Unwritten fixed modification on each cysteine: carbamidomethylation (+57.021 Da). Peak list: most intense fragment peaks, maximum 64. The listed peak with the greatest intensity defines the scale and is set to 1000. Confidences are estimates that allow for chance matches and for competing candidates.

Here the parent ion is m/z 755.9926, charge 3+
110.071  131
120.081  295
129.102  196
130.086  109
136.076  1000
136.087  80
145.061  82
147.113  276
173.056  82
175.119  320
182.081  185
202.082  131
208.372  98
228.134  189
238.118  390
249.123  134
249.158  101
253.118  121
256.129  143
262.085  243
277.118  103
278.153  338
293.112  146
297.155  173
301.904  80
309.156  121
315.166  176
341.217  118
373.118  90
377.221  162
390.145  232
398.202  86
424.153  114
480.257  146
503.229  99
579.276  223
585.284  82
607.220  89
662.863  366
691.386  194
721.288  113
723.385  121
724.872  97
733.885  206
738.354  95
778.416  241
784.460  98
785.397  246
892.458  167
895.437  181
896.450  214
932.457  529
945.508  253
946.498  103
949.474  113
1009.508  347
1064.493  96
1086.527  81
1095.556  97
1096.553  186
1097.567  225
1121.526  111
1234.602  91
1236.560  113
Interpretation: FEM[Oxidation]NSLYEDGN[Deamidated]GNSSNLVMK (0.98)
Mods: oxidation on M3 and deamidation on N11
Chemical formula: C94H144N24O37S2
Monoisotopic mass: 2264.9566 Da
Error: -0.3 ppm
Share of listed intensity explained: 42%
Backbone bonds with an ion: 12 of 19
Annotation: 147.113 is y(1), 278.153 is y(2), 377.221 is y(3), 691.386 is y(6), 778.416 is y(7), 892.458 is y(8), 949.474 is y(9), 1064.493 is y(10), 1121.526 is y(11), 1236.560 is y(12), 277.118 is b(2), 424.153 is b(3), 129.102 is y(1)-H2O, 130.086 is y(1)-NH3, 932.457 is y(9)-NH3, 607.220 is b(5)-H2O, 721.288 is b(6)-NH3, 249.123 is a(2), 297.155 is internal-NSL-H2O, 315.166 is internal-NSL, 120.081 is imm F, 136.076 is imm Y

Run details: Protease used: trypsin. Run on Q Exactive, fragmented with HCD.